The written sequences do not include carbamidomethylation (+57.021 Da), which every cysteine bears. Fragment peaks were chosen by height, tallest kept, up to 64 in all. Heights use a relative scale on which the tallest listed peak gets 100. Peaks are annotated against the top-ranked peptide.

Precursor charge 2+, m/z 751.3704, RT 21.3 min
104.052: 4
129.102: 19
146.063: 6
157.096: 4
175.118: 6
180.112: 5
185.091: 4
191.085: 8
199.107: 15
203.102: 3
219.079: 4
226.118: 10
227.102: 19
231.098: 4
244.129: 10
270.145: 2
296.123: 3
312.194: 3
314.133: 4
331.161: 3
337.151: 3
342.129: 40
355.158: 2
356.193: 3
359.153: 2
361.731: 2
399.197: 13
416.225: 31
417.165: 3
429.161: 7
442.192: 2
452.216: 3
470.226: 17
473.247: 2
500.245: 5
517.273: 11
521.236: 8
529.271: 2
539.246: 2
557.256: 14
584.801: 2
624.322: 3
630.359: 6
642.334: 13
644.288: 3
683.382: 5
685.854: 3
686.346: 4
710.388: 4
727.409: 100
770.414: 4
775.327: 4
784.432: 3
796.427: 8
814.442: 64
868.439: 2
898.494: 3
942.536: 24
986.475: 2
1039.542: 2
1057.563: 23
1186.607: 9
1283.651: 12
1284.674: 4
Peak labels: 175.118 -> y1, 416.225 -> y4, 517.273 -> y5, 630.359 -> y6, 727.409 -> y7, 814.442 -> y8, 942.536 -> y9, 1057.563 -> y10, 1186.607 -> y11, 1283.651 -> y12, 642.334 -> y12^2+, 685.854 -> y13^2+, 219.079 -> b2, 775.327 -> b7, 399.197 -> y4-NH3, 500.245 -> y5-NH3, 710.388 -> y7-NH3, 796.427 -> y8-H2O, 584.801 -> y11-H2O^2+, 191.085 -> a2, 157.096 -> SP-CO internal, 185.091 -> SP internal, 199.107 -> TP internal, 227.102 -> PE internal, 244.129 -> DK internal, 296.123 -> SPE-H2O internal, 312.194 -> PIT internal, 314.133 -> SPE internal, 331.161 -> DKS internal, 342.129 -> PED internal, 429.161 -> SPED internal, 470.226 -> PEDK internal, 557.256 -> PEDKS internal, 104.052 -> imm(M)
Sequences that fit:
* MSPEDKSPITPGSR - high
Mods: none; Bond coverage: 11 of 13; Measured neutral mass: 1500.726 Da

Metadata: Sample details: run type: standard. Fragmentation used: HCD. No biological sample was used; the peptides were synthesised.